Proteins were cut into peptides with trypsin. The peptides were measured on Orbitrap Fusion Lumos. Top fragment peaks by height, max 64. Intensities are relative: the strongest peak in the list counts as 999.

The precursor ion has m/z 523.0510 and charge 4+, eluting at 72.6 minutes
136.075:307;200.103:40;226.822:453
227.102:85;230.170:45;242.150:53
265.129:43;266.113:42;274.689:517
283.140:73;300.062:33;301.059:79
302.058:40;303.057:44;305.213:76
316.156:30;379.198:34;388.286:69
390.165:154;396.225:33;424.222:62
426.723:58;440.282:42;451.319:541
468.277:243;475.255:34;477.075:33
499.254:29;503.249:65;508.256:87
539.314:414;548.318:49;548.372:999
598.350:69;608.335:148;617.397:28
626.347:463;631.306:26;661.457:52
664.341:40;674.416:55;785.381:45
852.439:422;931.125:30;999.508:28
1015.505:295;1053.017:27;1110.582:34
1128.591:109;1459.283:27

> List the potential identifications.
[+304.2071]-YASPEYIQATLPK[+304.2071], almost certain, 99%

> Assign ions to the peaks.
y1 = 451.32, y2 = 548.37, y2²⁺ = 274.69, y3 = 661.46, b1 = 468.28, b2 = 539.31, b3 = 626.35, b5 = 852.44, b6 = 1015.51, b7 = 1128.59, b3-H2O = 608.34, b7-H2O = 1110.58, a1 = 440.28, a3 = 598.35, internal-QA = 200.10, internal-PE = 227.10, internal-IQ = 242.15, internal-PEY = 390.17, internal-PEYI = 503.25, internal-PEYIQ = 631.31, immonium Y = 136.08, intact tag = 305.21

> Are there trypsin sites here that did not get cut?
None present.

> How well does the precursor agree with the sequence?
Expected m/z 523.0511; deviation -0.2 ppm.

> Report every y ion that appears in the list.
y1, y2 and y3.